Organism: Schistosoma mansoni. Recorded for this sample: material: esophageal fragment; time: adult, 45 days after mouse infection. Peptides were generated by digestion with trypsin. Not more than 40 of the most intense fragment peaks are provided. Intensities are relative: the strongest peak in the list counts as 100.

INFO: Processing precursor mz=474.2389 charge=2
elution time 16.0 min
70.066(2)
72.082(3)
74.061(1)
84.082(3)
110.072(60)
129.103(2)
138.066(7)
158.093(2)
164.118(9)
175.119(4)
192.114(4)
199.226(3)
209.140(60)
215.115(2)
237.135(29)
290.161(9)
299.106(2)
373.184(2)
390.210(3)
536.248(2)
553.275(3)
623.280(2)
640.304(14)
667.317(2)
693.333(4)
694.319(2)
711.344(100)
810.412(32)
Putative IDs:
1) HVASYGTGR	99%
Mods: none | Explained intensity: 91% | Bonds covered: 6 of 8 | Precursor neutral mass: 946.463 Da
Annotation: 711.34 (y7), 110.07 (imm H), 209.14 (a2), 810.41 (y8), 237.14 (b2), 640.30 (y6), 290.16 (b3-18), 175.12 (y1), 693.33 (y7-18), 72.08 (imm V), 553.28 (y5), 390.21 (y4), 373.18 (y4-17), 158.09 (y1-17), 623.28 (y6-17), 536.25 (y5-17), 694.32 (y7-17), 215.12 (y2-17), 74.06 (imm T)